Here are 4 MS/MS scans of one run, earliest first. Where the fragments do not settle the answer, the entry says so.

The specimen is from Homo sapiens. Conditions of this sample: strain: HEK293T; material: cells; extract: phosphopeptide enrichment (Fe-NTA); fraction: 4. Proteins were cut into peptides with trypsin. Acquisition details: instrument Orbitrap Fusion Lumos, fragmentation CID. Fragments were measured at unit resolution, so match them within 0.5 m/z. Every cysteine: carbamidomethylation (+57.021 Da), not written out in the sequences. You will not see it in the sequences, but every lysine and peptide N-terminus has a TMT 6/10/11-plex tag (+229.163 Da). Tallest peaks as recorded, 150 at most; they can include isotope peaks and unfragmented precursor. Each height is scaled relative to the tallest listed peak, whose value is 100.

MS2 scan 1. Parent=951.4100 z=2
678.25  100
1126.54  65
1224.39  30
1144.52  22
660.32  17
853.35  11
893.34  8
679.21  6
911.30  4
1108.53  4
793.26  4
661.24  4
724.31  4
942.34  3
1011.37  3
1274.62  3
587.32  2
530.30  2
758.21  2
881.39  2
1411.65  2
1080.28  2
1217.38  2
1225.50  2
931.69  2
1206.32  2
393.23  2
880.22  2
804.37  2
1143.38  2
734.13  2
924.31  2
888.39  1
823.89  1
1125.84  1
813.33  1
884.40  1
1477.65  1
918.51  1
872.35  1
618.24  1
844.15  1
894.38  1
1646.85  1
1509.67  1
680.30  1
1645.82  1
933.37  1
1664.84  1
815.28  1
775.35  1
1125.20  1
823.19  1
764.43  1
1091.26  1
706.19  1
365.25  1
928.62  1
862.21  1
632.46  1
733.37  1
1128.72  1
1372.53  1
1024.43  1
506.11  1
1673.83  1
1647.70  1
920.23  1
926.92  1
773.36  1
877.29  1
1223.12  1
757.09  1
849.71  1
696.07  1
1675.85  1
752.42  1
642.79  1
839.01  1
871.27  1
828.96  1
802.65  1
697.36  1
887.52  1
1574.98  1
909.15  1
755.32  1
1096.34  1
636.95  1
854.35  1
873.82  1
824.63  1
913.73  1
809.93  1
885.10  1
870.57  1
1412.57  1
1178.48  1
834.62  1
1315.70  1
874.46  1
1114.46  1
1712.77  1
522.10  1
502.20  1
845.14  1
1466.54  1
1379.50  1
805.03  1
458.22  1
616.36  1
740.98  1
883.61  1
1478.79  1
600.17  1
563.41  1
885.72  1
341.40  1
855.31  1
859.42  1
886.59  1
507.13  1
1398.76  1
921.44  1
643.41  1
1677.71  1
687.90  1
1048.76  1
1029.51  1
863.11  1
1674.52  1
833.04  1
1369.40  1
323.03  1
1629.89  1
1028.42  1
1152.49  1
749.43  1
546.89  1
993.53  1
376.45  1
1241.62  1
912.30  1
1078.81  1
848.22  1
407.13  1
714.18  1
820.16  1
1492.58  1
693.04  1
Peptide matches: {"YHGHS[Phospho]MSDPGVSYR": 0.80, "YHGHSMS[Phospho]DPGVSYR": 0.20}
Localization is not certain.
Interpreted peaks, assuming the first: 530.30 b2+; 587.32 b3+; 660.32 y6-H2O+; 678.25 y6+; 679.21 y6+ isotope; 724.31 b4+; 942.34 p-H2O++; 1126.54 b8-H3PO4+; 1224.39 b8+; 1225.50 b8+ isotope; 1274.62 y12-H3PO4+; 1411.65 y13-H3PO4+; 1412.57 y13-H3PO4+ isotope

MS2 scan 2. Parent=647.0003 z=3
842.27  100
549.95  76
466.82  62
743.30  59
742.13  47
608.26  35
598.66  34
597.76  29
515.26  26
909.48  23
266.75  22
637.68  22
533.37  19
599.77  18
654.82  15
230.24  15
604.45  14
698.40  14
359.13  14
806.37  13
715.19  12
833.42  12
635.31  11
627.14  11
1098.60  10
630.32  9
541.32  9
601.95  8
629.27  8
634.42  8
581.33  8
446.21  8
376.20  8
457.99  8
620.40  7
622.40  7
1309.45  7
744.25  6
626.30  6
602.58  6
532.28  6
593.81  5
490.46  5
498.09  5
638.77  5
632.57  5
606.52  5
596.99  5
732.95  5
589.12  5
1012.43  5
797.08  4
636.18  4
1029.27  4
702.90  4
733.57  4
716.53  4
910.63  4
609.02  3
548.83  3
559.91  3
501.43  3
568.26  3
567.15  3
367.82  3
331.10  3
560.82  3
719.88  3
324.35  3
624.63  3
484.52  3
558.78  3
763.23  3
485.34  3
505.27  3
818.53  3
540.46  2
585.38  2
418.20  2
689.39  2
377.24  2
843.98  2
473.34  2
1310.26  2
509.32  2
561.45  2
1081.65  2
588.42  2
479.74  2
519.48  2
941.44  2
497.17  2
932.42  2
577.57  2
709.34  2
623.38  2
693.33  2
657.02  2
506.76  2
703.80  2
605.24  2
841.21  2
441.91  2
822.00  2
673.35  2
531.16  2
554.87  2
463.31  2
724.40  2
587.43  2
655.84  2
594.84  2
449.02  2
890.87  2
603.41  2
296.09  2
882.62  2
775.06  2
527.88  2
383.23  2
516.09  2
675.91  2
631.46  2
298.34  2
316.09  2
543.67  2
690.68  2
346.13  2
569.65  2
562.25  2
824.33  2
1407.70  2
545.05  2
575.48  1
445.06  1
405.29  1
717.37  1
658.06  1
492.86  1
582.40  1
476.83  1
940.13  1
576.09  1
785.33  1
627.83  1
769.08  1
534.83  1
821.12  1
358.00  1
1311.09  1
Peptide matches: {"ESSPIPS[Phospho]PTSDRK": 0.98}
Formula: C74[13C]8H138N19[15N]2O30P
Protein match: Spectrin beta chain, non-erythrocytic 1 (SPTBN1, Q01082)
Interpreted peaks: 266.75 y2++; 331.10 a1+; 359.13 b1+; 376.20 y1+; 377.24 y1+ isotope; 446.21 b2+; 466.82 y6++; 501.43 y7-H3PO4++; 505.27 a3+; 515.26 b3-H2O+ or y2-NH3+; 532.28 y2+; 533.37 b3+; 541.32 y7-H2O++; 549.95 y8-H3PO4++ or y7++; 597.76 b10-H3PO4++; 598.66 y8++; 606.52 y9-H3PO4++; 629.27 y3-H2O+; 630.32 b4+ or y3-NH3+; 637.68 b10-H2O++; 698.40 y11-H3PO4++; 733.57 b12-H3PO4++; 742.13 y12-H3PO4++; 743.30 b5+; 744.25 b5+ isotope; 909.48 b7-H3PO4+; 910.63 b7-H3PO4+ isotope; 1098.60 y8-H3PO4+

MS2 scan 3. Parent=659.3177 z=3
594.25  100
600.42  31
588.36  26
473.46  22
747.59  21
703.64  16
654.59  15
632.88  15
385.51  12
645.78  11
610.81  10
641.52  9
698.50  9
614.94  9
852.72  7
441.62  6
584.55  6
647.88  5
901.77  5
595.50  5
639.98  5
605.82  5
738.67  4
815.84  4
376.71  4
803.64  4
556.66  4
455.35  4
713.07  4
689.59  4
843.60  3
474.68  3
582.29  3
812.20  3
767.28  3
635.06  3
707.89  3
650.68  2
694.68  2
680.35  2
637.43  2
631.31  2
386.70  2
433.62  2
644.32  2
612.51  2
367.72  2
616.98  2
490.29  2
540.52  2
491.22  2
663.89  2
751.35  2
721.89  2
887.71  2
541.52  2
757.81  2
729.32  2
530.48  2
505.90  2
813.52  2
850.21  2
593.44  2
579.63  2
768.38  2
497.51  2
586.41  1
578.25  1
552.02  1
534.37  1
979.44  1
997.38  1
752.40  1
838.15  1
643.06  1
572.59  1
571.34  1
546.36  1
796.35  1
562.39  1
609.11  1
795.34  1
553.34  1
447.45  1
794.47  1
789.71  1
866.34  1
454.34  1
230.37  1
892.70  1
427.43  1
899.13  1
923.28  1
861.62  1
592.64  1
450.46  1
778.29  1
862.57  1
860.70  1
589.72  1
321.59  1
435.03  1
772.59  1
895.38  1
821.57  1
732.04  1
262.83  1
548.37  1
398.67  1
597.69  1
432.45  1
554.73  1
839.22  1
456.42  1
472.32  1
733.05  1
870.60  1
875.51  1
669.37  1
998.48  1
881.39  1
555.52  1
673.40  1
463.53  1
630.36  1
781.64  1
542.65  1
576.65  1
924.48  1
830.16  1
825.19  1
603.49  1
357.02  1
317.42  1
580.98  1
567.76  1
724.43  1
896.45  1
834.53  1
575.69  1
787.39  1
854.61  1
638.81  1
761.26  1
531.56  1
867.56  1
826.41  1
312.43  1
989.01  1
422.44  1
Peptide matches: {"SSS[Phospho]PVTELASRS[Phospho]PIR": 0.55, "S[Phospho]SSPVTELASRS[Phospho]PIR": 0.25, "SS[Phospho]SPVTELASRS[Phospho]PIR": 0.15}
Localization is not certain.
Protein match: Serine/arginine repetitive matrix protein 2 (SRRM2, Q9UQ35)
Interpreted peaks, assuming the first: 433.62 y7++; 645.78 y11-H2O++; 654.59 y12-H3PO4++ or y11++; 703.64 y12++; 713.07 b11++; 747.59 b12-H3PO4++; 767.28 b5+; 852.72 b14-H3PO4++

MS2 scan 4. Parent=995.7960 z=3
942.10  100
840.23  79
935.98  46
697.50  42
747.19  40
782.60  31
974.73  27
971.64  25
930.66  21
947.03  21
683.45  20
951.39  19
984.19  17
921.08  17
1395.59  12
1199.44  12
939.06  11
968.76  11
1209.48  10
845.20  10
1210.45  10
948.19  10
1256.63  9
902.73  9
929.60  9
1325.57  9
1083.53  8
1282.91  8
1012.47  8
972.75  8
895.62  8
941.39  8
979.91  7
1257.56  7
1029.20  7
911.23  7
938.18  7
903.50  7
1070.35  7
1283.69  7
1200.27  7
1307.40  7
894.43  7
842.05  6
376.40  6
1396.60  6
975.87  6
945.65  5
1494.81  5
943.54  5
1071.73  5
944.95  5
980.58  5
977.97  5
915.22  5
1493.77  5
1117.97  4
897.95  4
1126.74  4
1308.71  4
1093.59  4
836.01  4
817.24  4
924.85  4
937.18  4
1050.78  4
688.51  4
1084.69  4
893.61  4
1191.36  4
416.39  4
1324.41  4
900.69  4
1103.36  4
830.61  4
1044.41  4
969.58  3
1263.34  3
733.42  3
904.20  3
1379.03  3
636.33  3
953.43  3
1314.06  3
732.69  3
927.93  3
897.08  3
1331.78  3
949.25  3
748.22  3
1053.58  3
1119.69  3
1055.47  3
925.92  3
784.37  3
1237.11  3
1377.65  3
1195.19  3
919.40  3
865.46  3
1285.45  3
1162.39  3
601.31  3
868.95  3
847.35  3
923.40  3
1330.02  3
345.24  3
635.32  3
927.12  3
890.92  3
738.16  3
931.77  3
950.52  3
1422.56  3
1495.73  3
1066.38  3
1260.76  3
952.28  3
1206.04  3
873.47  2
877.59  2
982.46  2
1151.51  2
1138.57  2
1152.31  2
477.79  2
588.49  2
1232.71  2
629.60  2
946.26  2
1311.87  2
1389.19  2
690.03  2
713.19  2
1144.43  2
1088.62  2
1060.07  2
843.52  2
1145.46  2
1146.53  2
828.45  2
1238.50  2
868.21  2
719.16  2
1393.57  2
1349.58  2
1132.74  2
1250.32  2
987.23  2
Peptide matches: {"DAPSLEEVEGHVADGS[Phospho]ATEM[Oxidation]GTTK": 0.98}
Formula: C115[13C]8H200N29[15N]2O50PS
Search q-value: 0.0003
Protein match: Condensin complex subunit 2 (NCAPH, Q15003)
Interpreted peaks: 345.24 b1+; 376.40 y1+; 416.39 b2+; 697.50 b11++; 747.19 b12++ or y12++; 782.60 y5+ or b13++; 840.23 b14++; 845.20 y15-H3PO4++; 971.64 b7+; 972.75 b7+ isotope; 1083.53 y8+; 1084.69 y8+ isotope; 1199.44 b9+; 1200.27 b9+ isotope; 1209.48 y10-H3PO4+; 1256.63 b10+ or b23-H3PO4++; 1395.59 y12-H3PO4+; 1396.60 y12-H3PO4+ isotope; 1493.77 y12+